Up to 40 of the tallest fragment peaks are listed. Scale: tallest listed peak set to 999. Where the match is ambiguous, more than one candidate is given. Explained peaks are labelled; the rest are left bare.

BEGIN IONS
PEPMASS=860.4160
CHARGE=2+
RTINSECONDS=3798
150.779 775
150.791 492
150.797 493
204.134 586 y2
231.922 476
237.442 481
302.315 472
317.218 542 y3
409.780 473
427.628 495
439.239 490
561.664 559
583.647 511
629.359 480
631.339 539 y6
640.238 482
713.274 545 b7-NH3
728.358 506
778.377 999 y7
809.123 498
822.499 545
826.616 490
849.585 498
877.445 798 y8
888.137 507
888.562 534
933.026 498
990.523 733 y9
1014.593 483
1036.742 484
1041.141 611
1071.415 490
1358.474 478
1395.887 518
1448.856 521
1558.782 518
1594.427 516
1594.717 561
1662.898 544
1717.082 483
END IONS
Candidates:
  ADTAENQLVM[Oxidation]ANELGK - strong, 90%
Modified residues: oxidation on M10
Molecular formula: C70H118N20O28S
Error: +1.7 ppm
Intensity explained: 22%
Bond coverage: 6 of 15
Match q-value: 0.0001
Order not shown by the fragments: A1-Q7, A11-E13, G15-K16

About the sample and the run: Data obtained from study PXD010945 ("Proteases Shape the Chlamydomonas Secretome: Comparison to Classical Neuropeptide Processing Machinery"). Source species: Chlamydomonas reinhardtii. Digest: trypsin. The spectra were recorded on Orbitrap Fusion.